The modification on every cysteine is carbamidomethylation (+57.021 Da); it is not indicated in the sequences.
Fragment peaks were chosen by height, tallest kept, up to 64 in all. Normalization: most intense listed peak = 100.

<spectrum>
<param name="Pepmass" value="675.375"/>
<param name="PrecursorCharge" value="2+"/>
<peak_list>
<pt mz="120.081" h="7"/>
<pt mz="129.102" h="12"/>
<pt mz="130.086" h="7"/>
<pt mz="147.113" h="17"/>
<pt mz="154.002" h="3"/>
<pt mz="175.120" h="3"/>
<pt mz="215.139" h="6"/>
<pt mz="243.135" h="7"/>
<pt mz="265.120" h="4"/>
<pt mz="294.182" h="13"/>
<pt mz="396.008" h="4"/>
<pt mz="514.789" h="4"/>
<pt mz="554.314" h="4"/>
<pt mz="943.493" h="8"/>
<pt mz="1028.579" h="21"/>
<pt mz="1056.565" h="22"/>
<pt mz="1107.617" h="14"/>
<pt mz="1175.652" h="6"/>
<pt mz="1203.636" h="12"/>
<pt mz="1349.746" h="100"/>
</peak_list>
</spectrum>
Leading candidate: LETSARPTSLFK 90%
Mods: none
Calculated monoisotopic mass: 1348.7351 Da
Share of listed intensity explained: 94%
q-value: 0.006
Source protein: Unconventional prefoldin RPB5 interactor 1 (LOC113496664, A0A7E5VTT4)
Protein positions: 442-453
Taxon: Trichoplusia ni
Marked peaks:
1349.746	prec
1056.565	b10
1028.579	a10
147.113	y1
1107.617	y10
294.182	y2
1203.636	b11
129.102	y1-H2O
943.493	b9
130.086	y1-NH3
243.135	b2
120.081	imm(F)
1175.652	a11
215.139	a2
554.314	y10^2

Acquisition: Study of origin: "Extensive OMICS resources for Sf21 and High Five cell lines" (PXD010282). Organisms in this study: Spodoptera frugiperda and Trichoplusia ni. Sample conditions: strain: High Five; material: cells; extract: tryptic peptides, high pH reversed-phase prefractionated; method: MaxQuant Andromeda peak list, HCD FTMS. The protein sample was treated with trypsin for digestion. Peaks come from MaxQuant's processed lists, in which most multiply charged fragments are given as 1+.